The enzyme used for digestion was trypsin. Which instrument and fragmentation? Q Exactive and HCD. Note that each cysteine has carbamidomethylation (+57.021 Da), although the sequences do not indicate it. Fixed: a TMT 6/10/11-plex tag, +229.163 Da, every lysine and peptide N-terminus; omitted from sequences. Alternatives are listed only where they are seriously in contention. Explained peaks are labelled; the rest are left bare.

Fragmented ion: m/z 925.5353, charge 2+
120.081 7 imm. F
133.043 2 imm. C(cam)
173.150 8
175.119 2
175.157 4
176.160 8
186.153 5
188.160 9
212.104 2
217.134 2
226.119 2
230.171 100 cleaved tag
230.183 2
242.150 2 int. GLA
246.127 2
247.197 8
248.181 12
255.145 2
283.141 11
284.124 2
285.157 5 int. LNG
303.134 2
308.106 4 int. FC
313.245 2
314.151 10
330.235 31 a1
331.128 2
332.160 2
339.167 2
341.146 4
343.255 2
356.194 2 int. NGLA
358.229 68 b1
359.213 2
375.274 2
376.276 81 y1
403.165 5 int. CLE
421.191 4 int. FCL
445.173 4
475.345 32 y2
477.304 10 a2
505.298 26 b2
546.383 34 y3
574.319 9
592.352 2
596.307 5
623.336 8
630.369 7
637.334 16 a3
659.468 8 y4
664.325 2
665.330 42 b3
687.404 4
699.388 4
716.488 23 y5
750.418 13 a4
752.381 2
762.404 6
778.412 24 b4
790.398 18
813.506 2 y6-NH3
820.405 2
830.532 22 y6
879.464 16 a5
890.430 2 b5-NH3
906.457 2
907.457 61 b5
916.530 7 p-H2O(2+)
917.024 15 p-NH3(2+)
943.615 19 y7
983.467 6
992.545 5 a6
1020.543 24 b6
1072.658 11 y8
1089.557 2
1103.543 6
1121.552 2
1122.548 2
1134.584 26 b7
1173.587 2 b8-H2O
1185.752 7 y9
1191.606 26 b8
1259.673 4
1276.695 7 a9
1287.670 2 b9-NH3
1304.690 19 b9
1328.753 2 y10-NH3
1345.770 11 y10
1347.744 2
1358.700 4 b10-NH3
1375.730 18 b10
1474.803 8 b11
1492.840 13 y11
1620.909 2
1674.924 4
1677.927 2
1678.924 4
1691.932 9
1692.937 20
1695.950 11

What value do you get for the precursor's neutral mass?
Subtract 1.00728 from the m/z and multiply the result by 2: 1849.056 Da.

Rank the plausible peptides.
QFCLELNGLAVK
Conf.: high, 99%

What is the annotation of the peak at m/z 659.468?
At m/z 659.468: y4, corresponding to the last 4 residues (LAVK), charge 1+.